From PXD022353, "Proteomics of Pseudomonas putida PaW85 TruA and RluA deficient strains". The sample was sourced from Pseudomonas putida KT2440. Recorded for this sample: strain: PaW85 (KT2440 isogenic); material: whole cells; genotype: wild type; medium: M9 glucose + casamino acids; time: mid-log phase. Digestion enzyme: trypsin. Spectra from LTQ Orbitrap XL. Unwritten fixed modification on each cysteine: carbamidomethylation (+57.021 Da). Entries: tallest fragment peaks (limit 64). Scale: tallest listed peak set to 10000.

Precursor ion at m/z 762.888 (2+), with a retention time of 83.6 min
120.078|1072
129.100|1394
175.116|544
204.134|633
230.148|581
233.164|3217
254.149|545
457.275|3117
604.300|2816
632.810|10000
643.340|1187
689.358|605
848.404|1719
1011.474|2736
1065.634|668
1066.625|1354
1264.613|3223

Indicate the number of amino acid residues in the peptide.
The peptide is 13 residues long.

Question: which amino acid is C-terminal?
Arginine (R)

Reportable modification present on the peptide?
No reportable modification.

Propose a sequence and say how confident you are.
FIGPVYSKEEAER (0.99)

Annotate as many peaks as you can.
120.078 = imm(F); 175.116 = y1; 233.164 = a2; 254.149 = int(GPV); 604.300 = y10++; 632.810 = y11++; 689.358 = y12++; 848.404 = y7; 1011.474 = y8; 1264.613 = y11

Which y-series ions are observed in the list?
y1, y7, y8, y10, y11 and y12.

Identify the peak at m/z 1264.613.
The annotation at m/z 1264.613 is y11, which stands for the last 11 residues (GPVYSKEEAER), charge 1+.

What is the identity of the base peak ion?
It is y11++ at m/z 632.810: the last 11 residues (GPVYSKEEAER), charge 2+.

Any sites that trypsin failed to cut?
Yes, 1; the enzyme did not cut after K8.